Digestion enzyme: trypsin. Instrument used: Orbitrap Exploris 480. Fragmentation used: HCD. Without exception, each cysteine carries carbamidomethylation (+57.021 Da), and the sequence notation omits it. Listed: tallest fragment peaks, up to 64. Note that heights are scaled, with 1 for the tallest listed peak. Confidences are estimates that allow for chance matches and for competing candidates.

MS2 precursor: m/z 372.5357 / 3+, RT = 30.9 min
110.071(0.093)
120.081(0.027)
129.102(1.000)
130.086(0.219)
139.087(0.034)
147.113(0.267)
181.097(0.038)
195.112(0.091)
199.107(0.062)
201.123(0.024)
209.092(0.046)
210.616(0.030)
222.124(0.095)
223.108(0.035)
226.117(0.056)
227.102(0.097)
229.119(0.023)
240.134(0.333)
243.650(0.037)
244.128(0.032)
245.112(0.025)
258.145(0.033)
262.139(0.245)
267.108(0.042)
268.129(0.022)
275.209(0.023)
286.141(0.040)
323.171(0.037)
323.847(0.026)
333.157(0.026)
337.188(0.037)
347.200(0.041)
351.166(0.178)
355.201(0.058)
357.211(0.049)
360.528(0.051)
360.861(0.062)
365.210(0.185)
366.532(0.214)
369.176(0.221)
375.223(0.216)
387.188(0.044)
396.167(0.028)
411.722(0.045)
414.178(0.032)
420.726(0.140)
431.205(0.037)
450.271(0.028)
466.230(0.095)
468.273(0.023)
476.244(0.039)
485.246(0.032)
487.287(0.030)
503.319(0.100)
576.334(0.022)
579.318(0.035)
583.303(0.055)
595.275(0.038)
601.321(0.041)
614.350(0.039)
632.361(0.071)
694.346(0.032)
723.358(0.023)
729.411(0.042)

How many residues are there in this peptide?
The peptide has 9 residues.

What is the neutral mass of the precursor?
1114.585 Da, found by subtracting 1.00728 from the m/z and multiplying the difference by 3.

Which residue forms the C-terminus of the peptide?
K (lysine).

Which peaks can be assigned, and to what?
147.113 y1, 262.139 y2, 375.223 y3, 503.319 y4, 632.361 y5, 729.411 y6, 365.210 y6++, 258.145 b2, 387.188 b3, 485.246 b8++, 129.102 y1-H2O, 130.086 y1-NH3, 244.128 y2-H2O, 245.112 y2-NH3, 357.211 y3-H2O, 243.650 y4-NH3++, 614.350 y5-H2O, 420.726 y7-H2O++, 240.134 b2-H2O, 369.176 b3-H2O, 466.230 b4-H2O, 595.275 b5-H2O, 476.244 b8-H2O++, 366.532 prec-H2O+++, 199.107 EP-CO internal, 201.123 LD-CO internal, 209.092 EP-H2O internal, 227.102 EP internal, 229.119 LD internal, 583.303 PEKLD internal

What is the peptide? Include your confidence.
EKEPEKLDK (99%)

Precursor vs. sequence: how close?
Theory gives m/z 372.5363; the error is then -1.6 ppm.